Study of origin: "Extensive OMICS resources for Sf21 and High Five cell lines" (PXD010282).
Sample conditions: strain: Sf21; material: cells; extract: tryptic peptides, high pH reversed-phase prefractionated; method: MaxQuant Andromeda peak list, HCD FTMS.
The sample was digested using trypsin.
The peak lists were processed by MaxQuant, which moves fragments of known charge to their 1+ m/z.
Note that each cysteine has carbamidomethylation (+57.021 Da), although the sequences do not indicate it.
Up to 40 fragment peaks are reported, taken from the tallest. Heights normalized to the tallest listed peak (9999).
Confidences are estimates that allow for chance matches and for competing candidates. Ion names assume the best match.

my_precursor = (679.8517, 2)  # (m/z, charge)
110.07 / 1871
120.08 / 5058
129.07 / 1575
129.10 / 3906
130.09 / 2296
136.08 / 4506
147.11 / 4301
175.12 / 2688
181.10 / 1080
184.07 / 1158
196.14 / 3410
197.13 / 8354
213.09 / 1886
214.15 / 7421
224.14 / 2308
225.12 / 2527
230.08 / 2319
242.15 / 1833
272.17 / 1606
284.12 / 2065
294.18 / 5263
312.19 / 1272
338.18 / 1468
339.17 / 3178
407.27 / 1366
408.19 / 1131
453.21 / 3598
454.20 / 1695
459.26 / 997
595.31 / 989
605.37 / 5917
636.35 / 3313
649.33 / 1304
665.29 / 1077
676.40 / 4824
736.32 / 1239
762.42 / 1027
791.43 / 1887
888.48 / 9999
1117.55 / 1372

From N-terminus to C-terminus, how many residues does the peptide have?
Length: 12 residues.

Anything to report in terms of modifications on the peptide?
No, nothing to report.

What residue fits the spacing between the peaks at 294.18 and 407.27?
For a gap of 113.09, the match is leucine or isoleucine (L/I), with residue mass 113.08.

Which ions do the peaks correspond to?
120.08 Imm-F; 129.10 y1-H2O; 130.09 y1-NH3; 147.11 y1; 213.09 int(DP); 214.15 a2; 224.14 b2-H2O; 225.12 b2-NH3; 230.08 int(ND); 242.15 b2; 284.12 int(PDA); 294.18 y2; 312.19 int(PTL); 338.18 b3-H2O; 339.17 b3-NH3; 407.27 y3; 453.21 b4-H2O; 454.20 b4-NH3; 459.26 int(PTLF); 595.31 int(PDAPTL); 605.37 y5; 665.29 b6-H2O; 676.40 y6; 736.32 b7-H2O; 791.43 y7; 888.48 y8; 1117.55 y10

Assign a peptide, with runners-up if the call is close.
QLNDPDAPTLFK
How sure: 0.99

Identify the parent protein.
LOW QUALITY PROTEIN: ral GTPase-activating protein subunit beta (LOC118274358, A0A9R0F647, Spodoptera frugiperda), residues 987 to 998.

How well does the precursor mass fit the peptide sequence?
The theoretical value, m/z 679.8512, yields a relative error of +0.8 ppm.